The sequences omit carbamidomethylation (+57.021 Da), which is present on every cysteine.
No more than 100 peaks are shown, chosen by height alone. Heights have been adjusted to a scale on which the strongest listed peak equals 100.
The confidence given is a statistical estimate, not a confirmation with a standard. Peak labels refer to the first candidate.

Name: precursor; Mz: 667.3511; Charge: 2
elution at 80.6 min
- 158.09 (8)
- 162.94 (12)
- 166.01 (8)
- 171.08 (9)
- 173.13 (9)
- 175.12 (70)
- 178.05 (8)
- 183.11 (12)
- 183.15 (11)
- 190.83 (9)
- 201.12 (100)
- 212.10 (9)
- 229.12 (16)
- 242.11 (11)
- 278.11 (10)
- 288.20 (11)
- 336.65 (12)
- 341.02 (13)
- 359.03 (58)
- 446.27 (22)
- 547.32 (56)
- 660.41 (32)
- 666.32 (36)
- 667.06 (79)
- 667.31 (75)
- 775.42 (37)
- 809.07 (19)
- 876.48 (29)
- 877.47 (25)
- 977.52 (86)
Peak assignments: {"158.09": "y1-NH3", "175.12": "y1", "201.12": "a2", "229.12": "b2", "288.20": "y2", "446.27": "y4", "547.32": "y5", "660.41": "y6", "775.42": "y7", "876.48": "y8", "977.52": "y9"}
Hits: {"DLQTTDITSALR": "99%"}
Elemental formula: C55H96N16O22; Calculated monoisotopic mass: 1332.6885 Da; Error: -0.6 ppm; Intensity explained: 52%

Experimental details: The protein sample was treated with trypsin for digestion. Spectra from Q Exactive.